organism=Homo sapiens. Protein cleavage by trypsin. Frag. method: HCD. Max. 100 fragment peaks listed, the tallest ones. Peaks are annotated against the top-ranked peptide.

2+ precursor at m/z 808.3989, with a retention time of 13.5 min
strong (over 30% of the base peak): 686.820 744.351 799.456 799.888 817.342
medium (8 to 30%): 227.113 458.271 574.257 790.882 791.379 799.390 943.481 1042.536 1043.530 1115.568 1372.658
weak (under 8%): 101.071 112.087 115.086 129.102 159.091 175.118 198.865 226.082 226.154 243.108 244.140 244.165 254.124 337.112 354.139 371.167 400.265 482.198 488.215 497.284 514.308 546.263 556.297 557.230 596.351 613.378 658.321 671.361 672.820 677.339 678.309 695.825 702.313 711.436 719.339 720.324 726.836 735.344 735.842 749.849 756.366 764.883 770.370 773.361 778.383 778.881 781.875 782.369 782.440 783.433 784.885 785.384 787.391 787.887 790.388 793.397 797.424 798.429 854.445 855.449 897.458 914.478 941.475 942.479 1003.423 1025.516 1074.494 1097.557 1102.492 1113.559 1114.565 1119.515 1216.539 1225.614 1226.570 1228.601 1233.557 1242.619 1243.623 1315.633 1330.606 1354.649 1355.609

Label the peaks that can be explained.
y2 (244.165), y3 (400.265), y4 (514.308), y5 (613.378), y6 (799.456), y7 (914.478), y8 (1042.536), y10 (1228.601), y11 (1315.633), y11++ (658.321), y13++ (764.883), b2 (244.140), b6 (574.257), b7 (702.313), b8 (817.342), b9 (1003.423), b10 (1102.492), b11 (1216.539), b12++ (686.820), b13++ (735.344), y1-H2O (129.102), y2-H2O (226.154), y4-NH3 (497.284), y5-NH3 (596.351), y7-NH3 (897.458), y8-NH3 (1025.516), y13-NH3++ (756.366), b2-NH3 (227.113), b4-NH3 (371.167), b6-NH3 (557.230), b12-NH3 (1355.609), b12-NH3++ (678.309), b13-NH3++ (726.836), a6 (546.263), a10 (1074.494), precursor-H2O++ (799.390), precursor-NH3++ (799.888), int(WVNR) (556.297), imm Q (101.071), imm R-NH3 (112.087), imm W (159.091), b13++ 13C (735.842), y8 13C (1043.530)

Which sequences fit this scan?
SRGSGEQDWVNRPK (0.99)

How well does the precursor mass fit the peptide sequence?
With a calculated m/z of 808.4004, the error comes to -1.9 ppm.

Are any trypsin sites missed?
1 skipped, after R2.

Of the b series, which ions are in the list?
b2, b6, b7, b8, b9, b10, b11, b12 and b13.